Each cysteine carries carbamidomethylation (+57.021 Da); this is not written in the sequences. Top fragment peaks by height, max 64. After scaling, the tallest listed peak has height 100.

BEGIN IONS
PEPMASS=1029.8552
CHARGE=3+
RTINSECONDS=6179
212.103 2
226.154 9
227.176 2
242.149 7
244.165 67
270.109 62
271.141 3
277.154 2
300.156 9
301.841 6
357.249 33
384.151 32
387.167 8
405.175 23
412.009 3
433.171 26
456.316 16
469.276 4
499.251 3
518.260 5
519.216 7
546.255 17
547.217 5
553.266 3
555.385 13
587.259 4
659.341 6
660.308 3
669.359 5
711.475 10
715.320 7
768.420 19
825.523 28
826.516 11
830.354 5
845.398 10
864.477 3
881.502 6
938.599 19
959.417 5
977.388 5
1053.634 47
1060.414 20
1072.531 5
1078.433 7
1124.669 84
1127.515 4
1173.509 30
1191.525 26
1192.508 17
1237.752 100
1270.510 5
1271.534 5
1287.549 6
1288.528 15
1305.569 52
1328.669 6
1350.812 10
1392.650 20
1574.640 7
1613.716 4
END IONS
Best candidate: LQTDEQDM(ox)TINPGDYIIADINGVVVLPK, probability 0.99
Molecular formula: C135H219N33O47S; Calculated mass: 3086.5482 Da; Mass error: -1.4 ppm; Intensity explained: 81%; Source protein: Uncharacterized protein (SMACR_00505, A0A8S9A0Y1); Position in protein: 159-186; Protein's organism: Sordaria macrospora; Residues whose order the peaks leave open: L1-Q2, T3-E5, P12-D14, G22-V23, P27-K28
Ion assignments: internal-NP 212.103; y2-H2O 226.154; internal-II 227.176; b2 242.149; y2 244.165; internal-PGD 270.109; internal-NGV 271.141; internal-YI 277.154; internal-IAD 300.156; y3 357.249; internal-NPGD 384.151; internal-PGDY 433.171; y4 456.316; internal-PGDYI 546.255; y5 555.385; b5 587.259; internal-PGDYII 659.341; y7 711.475; b6 715.320; y8 825.523; b7 830.354; y9 938.599; b8 977.388; y10 1053.634; b9-H2O 1060.414; b9 1078.433; y11 1124.669; b10-CH4SO 1127.515; b10-H2O 1173.509; b10 1191.525; y12 1237.752; b11-H2O 1287.549; b11-NH3 1288.528; b11 1305.569; y13 1350.812; b14 1574.640

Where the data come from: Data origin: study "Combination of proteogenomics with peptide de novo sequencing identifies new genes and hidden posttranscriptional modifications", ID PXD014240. The sample material stems from Sordaria macrospora. Recorded for this sample: strain: R19027 (wild type); genotype: wild type; genome: PRJNA391581; material: mycelium; time: 7 days; medium: BMM liquid medium; method: trypsin digestion, pH 8. The protein sample was treated with trypsin for digestion.